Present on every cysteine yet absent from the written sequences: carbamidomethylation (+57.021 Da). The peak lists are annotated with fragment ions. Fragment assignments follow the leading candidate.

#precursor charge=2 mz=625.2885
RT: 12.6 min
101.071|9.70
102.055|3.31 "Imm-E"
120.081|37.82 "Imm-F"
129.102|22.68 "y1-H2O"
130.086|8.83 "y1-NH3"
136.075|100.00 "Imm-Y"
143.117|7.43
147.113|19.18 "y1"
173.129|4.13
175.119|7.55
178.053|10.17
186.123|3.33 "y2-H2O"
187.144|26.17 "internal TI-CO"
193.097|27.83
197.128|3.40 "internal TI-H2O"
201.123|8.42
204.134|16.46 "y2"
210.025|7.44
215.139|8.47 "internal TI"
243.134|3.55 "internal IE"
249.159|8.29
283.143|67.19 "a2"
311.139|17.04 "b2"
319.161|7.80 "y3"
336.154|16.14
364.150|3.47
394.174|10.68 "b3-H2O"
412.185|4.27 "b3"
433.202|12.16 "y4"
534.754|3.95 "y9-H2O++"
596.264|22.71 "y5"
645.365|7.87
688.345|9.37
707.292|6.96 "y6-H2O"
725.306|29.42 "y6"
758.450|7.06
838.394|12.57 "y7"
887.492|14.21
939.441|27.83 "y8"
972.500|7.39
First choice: YFTIEYNDGK, probability 0.99
Calculated monoisotopic mass: 1248.5663 Da
Matched intensity: 75%
Bonds covered: 8 of 9
Neutral mass: 1248.562 Da
Order taken from the database: Y1-F2

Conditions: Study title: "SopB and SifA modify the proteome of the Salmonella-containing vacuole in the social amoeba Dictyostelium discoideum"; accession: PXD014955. Species listed for the study: Dictyostelium discoideum and Salmonella enterica subsp. enterica serovar Typhimurium str. 14028S. Sample details: fraction: gel slice 3. Protease for the digest: trypsin. Fragment spectra were generated by HCD and measured on Q Exactive.